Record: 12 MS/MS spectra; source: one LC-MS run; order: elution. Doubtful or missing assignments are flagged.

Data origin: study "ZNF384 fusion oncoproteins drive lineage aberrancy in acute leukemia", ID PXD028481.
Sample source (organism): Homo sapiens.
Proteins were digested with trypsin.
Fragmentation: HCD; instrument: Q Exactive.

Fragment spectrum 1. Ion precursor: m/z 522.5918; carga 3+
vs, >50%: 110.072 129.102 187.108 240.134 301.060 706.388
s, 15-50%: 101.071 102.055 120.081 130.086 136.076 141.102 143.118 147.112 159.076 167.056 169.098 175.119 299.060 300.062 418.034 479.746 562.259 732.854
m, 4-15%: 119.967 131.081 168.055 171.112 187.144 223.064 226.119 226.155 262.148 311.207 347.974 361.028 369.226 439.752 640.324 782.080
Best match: TGENLRPQN(+0.98)GSTYK - tentative; alternatively TGEN(+0.98)LRPQNGSTYK - speculative
The doubt is over which residue is modified.
Neutral mass: 1564.754 Da
Annotation, assuming the first:
m/z 147.11: y1
m/z 732.85: y13^2+
m/z 159.08: b2
m/z 129.10: y1-H2O
m/z 130.09: y1-NH3
m/z 131.08: a2
m/z 101.07: imm Q
m/z 102.06: imm E
m/z 136.08: imm Y

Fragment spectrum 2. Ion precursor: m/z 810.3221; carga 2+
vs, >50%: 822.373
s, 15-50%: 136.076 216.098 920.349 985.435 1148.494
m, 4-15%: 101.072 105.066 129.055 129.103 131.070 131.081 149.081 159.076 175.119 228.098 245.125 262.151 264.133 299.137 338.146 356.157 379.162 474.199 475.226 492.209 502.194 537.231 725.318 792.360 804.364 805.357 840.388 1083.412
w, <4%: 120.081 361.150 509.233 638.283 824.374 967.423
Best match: GTSQYYPSYS(+79.97)GSSR - tentative; alternatively GTSQYYPSYSGS(+79.97)SR - speculative
The doubt is over which residue is modified.
Source protein: Transcription factor E2-alpha (TCF3, P15923) | Neutral mass: 1618.630 Da
Annotation, assuming the first:
m/z 175.12: y1
m/z 262.15: y2
m/z 920.35: y8
m/z 1083.41: y9
m/z 159.08: b2
m/z 537.23: b5
m/z 245.13: y2-NH3
m/z 475.23: y5-H3PO4
m/z 638.28: y6-H3PO4
m/z 725.32: y7-H3PO4
m/z 822.37: y8-H3PO4
m/z 985.44: y9-H3PO4
m/z 1148.49: y10-H3PO4
m/z 228.10: b3-H2O
m/z 356.16: b4-H2O
m/z 131.08: a2
m/z 509.23: a5
m/z 216.10: int SQ
m/z 361.15: int SQY-H2O
m/z 379.16: int SQY
m/z 101.07: imm Q
m/z 136.08: imm Y

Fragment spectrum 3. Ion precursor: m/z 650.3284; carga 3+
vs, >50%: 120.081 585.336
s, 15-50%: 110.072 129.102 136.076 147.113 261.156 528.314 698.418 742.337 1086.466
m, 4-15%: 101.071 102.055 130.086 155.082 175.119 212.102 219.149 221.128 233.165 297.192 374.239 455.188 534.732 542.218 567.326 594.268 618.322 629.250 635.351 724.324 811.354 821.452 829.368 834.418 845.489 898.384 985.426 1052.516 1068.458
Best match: TESHSSLSSSTFLGPGLGGK - firm
Mods: none | Source protein: Transcription factor E2-alpha (TCF3, P15923) | Neutral mass: 1947.963 Da
Annotation:
m/z 147.11: y1
m/z 261.16: y3
m/z 374.24: y4
m/z 528.31: y6
m/z 585.34: y7
m/z 698.42: y8
m/z 845.49: y9
m/z 455.19: b4
m/z 542.22: b5
m/z 629.25: b6
m/z 742.34: b7
m/z 829.37: b8
m/z 129.10: y1-H2O
m/z 130.09: y1-NH3
m/z 724.32: b7-H2O
m/z 811.35: b8-H2O
m/z 898.38: b9-H2O
m/z 985.43: b10-H2O
m/z 1086.47: b11-H2O
m/z 155.08: int GP
m/z 212.10: int GPG
m/z 102.06: imm E
m/z 110.07: imm H
m/z 120.08: imm F

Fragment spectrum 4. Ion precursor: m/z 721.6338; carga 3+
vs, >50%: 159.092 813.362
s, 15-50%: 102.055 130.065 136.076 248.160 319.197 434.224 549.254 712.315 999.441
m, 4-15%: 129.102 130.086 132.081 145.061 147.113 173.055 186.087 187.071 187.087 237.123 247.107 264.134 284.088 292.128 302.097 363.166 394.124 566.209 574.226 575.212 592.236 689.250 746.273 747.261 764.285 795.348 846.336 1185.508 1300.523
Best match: QYANDN(+0.98)GVDGEWTYDDATK - good
Mods: deamidation on N6 | Source protein: Immunoglobulin G-binding protein G (spg, P06654) | Neutral mass: 2161.880 Da
Annotation:
m/z 147.11: y1
m/z 248.16: y2
m/z 319.20: y3
m/z 434.22: y4
m/z 549.25: y5
m/z 712.32: y6
m/z 813.36: y7
m/z 999.44: y8
m/z 1185.51: y10
m/z 1300.52: y11
m/z 292.13: b2
m/z 363.17: b3
m/z 592.24: b5
m/z 764.29: b7
m/z 129.10: y1-H2O
m/z 130.09: y1-NH3
m/z 795.35: y7-H2O
m/z 574.23: b5-H2O
m/z 575.21: b5-NH3
m/z 689.25: b6-H2O
m/z 746.27: b7-H2O
m/z 747.26: b7-NH3
m/z 264.13: a2
m/z 145.06: int N(+0.98)G-CO
m/z 173.06: int N(+0.98)G
m/z 186.09: int AN
m/z 187.07: int GE
m/z 284.09: int DGE-H2O
m/z 302.10: int DGE
m/z 394.12: int YDD
m/z 102.06: imm E
m/z 136.08: imm Y
m/z 159.09: imm W

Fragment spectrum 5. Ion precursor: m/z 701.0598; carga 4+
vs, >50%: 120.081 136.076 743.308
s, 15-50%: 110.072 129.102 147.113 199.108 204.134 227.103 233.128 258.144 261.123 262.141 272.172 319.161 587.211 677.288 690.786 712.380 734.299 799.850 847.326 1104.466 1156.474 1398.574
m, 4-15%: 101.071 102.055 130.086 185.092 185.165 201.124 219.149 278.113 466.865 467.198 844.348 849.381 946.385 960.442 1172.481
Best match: SGLPEMNDPYVLSPEDDDDHQKDGK - good
Mods: none | Source protein: Zinc finger protein 384 (ZNF384, Q8TF68) | Neutral mass: 2800.210 Da
Annotation:
m/z 147.11: y1
m/z 204.13: y2
m/z 319.16: y3
m/z 712.38: y6
m/z 1172.48: y10
m/z 1398.57: y12
m/z 466.87: y12^3+
m/z 743.31: y13^2+
m/z 799.85: y14^2+
m/z 849.38: y15^2+
m/z 258.14: b3
m/z 844.35: b8
m/z 1104.47: b10
m/z 129.10: y1-H2O
m/z 130.09: y1-NH3
m/z 690.79: y12-H2O^2+
m/z 734.30: y13-H2O^2+
m/z 185.09: int SP
m/z 199.11: int PE-CO
m/z 201.12: int LS
m/z 227.10: int PE
m/z 233.13: int PY-CO
m/z 261.12: int PY
m/z 587.21: int PEMND
m/z 101.07: imm Q
m/z 102.06: imm E
m/z 110.07: imm H
m/z 136.08: imm Y
m/z 467.20: y12^3+ isotope

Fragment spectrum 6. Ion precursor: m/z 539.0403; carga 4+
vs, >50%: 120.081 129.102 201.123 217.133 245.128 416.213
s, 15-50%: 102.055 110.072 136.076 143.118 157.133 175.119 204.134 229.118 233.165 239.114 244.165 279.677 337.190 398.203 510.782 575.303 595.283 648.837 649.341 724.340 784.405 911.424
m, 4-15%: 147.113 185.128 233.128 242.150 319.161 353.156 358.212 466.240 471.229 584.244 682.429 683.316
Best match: VEPFLPGHYEVLDLKPN(+0.98)GK - good
Mods: deamidation on N17 | Source protein: Asparagine synthetase [glutamine-hydrolyzing] (ASNS, P08243) | Neutral mass: 2152.132 Da
Annotation:
m/z 147.11: y1
m/z 204.13: y2
m/z 319.16: y3
m/z 416.21: y4
m/z 784.41: y14^2+
m/z 229.12: b2
m/z 129.10: y1-H2O
m/z 398.20: y4-H2O
m/z 201.12: a2
m/z 358.21: int PFL
m/z 584.24: int PGHYE
m/z 649.34: int PFLPGH
m/z 683.32: int PGHYEV
m/z 102.06: imm E
m/z 110.07: imm H
m/z 120.08: imm F
m/z 136.08: imm Y

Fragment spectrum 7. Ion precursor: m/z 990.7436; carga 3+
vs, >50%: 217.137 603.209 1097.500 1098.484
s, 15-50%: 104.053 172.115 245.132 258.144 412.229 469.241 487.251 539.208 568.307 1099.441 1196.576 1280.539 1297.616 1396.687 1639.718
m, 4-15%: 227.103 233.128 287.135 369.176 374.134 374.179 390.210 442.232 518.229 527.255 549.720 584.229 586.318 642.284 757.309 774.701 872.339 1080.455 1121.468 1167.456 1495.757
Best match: MLESGLPEM(+15.99)NDPYVLS(+79.97)PEDDDDHQK - good
Mods: oxidation on M9 and phosphorylation on S16 | Source protein: Zinc finger protein 384 (ZNF384, Q8TF68) | Neutral mass: 2969.209 Da
Annotation:
m/z 412.23: y3
m/z 527.26: y4
m/z 642.28: y5
m/z 757.31: y6
m/z 872.34: y7
m/z 549.72: y9^2+
m/z 245.13: b2
m/z 374.18: b3
m/z 518.23: b5
m/z 258.14: y2-NH3
m/z 1167.46: y10-H3PO4
m/z 584.23: y10-H3PO4^2+
m/z 1280.54: y11-H3PO4
m/z 1639.72: y14-H3PO4
m/z 1121.47: y19-H3PO4^2+
m/z 217.14: a2
m/z 603.21: int PEM(+15.99)ND
m/z 104.05: imm M

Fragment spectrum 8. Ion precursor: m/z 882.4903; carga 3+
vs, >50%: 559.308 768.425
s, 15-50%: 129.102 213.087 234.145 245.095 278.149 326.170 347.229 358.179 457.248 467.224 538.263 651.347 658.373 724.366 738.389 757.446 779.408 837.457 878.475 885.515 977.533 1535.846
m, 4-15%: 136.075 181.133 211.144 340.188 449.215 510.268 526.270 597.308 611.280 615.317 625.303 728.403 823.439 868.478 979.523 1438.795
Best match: LPEGPVPEGAGLKGHLPKLQM(+15.99)PSFK with an M+2 precursor - tentative
Neutral mass: 2644.449 Da (M+2 peak)
Annotation:
m/z 625.30: y5
m/z 977.53: y18^2+
m/z 211.14: b2
m/z 340.19: b3
m/z 129.10: y1-H2O
m/z 1535.85: b16-NH3
m/z 768.43: b16-NH3^2+
m/z 326.17: int VPE

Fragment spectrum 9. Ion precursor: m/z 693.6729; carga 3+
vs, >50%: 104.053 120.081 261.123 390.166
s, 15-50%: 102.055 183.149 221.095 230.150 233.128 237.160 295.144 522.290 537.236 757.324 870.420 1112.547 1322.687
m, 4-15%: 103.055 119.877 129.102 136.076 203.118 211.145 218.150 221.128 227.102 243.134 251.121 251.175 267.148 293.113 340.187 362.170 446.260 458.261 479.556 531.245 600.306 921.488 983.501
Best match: TN(+0.98)GKEPELLEPIPYEFMA - fair
Neutral mass: 2077.997 Da
Annotation:
m/z 221.10: y2
m/z 531.25: b5
m/z 757.32: b7
m/z 870.42: b8
m/z 983.50: b9
m/z 1112.55: b10
m/z 1322.69: b12
m/z 340.19: int PEL
m/z 390.17: int PYE
m/z 537.24: int PYEF
m/z 600.31: int PIPYE
m/z 102.06: imm E
m/z 104.05: imm M
m/z 120.08: imm F
m/z 136.08: imm Y

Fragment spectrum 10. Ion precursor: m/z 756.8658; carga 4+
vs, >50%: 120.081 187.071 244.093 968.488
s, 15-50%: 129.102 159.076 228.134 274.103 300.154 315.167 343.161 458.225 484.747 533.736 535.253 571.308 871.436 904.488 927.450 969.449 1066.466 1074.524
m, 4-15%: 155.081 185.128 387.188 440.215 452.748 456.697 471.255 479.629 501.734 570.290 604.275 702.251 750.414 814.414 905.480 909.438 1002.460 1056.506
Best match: DAGVGGLTQAGFLSGELALNSPGPLS(+79.97)PSGM(+15.99)K - good
Mods: phosphorylation on S26 and oxidation on M30 | Source protein: Transcription factor E2-alpha (TCF3, P15923) | Neutral mass: 3023.434 Da
Annotation:
m/z 535.25: y5
m/z 702.25: y6
m/z 456.70: y8^2+
m/z 1066.47: y10
m/z 533.74: y10^2+
m/z 187.07: b2
m/z 244.09: b3
m/z 343.16: b4
m/z 570.29: b7
m/z 927.45: b11
m/z 1074.52: b12
m/z 129.10: y1-H2O
m/z 471.26: y5-CH4SO
m/z 604.28: y6-H3PO4
m/z 814.41: y8-H3PO4
m/z 871.44: y9-H3PO4
m/z 968.49: y10-H3PO4
m/z 1002.46: y10-CH4SO
m/z 484.75: y10-H3PO4^2+
m/z 501.73: y10-CH4SO^2+
m/z 909.44: b11-H2O
m/z 1056.51: b12-H2O
m/z 159.08: a2
m/z 315.17: a4
m/z 155.08: int PG
m/z 185.13: int LA
m/z 228.13: int LN
m/z 274.10: int SGE
m/z 300.15: int GEL
m/z 387.19: int LSGE
m/z 120.08: imm F

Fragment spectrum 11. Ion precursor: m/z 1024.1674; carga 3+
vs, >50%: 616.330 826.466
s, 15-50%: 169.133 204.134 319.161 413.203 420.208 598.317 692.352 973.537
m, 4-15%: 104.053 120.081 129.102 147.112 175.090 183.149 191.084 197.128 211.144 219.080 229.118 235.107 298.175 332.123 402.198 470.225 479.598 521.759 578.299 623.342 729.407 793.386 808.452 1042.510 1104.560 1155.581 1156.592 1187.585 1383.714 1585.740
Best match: MAPVGTDKELSDLLDFSM(+15.99)MFPLPVTN(+0.98)GK - fair; alternatively MAPVGTDKELSDLLDFSMM(+15.99)FPLPVTN(+0.98)GK - speculative
The doubt is over which residue is modified.
Source protein: Transcription factor E2-alpha (TCF3, P15923) | Neutral mass: 3069.480 Da
Annotation, assuming the first:
m/z 147.11: y1
m/z 204.13: y2
m/z 319.16: y3
m/z 420.21: y4
m/z 616.33: y6
m/z 729.41: y7
m/z 826.47: y8
m/z 973.54: y9
m/z 1104.56: y10
m/z 1042.51: b10
m/z 521.76: b10^2+
m/z 793.39: b15^2+
m/z 129.10: y1-H2O
m/z 402.20: y4-H2O
m/z 598.32: y6-H2O
m/z 808.45: y8-H2O
m/z 175.09: a2
m/z 169.13: int PV-CO
m/z 183.15: int PL-CO
m/z 197.13: int PV
m/z 211.14: int PL
m/z 229.12: int DL
m/z 235.11: int FS
m/z 298.18: int PVT
m/z 413.20: int PVTN(+0.98)
m/z 470.23: int PVGTD
m/z 623.34: int PLPVTN(+0.98)
m/z 104.05: imm M
m/z 120.08: imm F

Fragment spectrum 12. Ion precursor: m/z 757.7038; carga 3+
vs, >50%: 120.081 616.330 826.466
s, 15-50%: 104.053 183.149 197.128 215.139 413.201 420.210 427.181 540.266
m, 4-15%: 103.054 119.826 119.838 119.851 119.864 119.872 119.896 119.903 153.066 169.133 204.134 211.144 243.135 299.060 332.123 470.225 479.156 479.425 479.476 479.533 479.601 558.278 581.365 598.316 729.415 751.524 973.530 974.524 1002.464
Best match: ELSDLLDFSMM(+15.99)FPLPVTN(+0.98)GK - tentative; alternatively ELSDLLDFSM(+15.99)MFPLPVTN(+0.98)GK - speculative
The doubt is over which residue is modified.
Source protein: Transcription factor E2-alpha (TCF3, P15923) | Neutral mass: 2270.090 Da
Annotation, assuming the first:
m/z 204.13: y2
m/z 420.21: y4
m/z 616.33: y6
m/z 729.42: y7
m/z 826.47: y8
m/z 973.53: y9
m/z 243.14: b2
m/z 558.28: b5
m/z 598.32: y6-H2O
m/z 427.18: b4-H2O
m/z 540.27: b5-H2O
m/z 215.14: a2
m/z 169.13: int PV-CO
m/z 183.15: int PL-CO
m/z 197.13: int PV
m/z 211.14: int PL
m/z 413.20: int PVTN(+0.98)
m/z 470.23: int PVTN(+0.98)G
m/z 104.05: imm M
m/z 120.08: imm F